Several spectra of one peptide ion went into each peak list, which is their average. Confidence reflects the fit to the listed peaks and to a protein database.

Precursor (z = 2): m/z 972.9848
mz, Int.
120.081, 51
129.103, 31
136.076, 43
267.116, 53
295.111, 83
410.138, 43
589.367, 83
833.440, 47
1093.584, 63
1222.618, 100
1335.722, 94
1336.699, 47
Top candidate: M[Oxidation]FDSLIEFIEDSLITR
Certainty: 90%
Mods: oxidation on M1
Calculated monoisotopic mass: 1943.9550 Da
Intensity explained: 84%
Source protein: Nucleoid occlusion factor SlmA (slmA, P0C093)
Taxon: Escherichia coli
Peak identities:
589.367: y5
833.440: y7
1093.584: y9
1222.618: y10
1335.722: y11
295.111: b2
410.138: b3
267.116: a2
120.081: Imm-F

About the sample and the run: Species: Escherichia coli. Note that fragmentation was by HCD.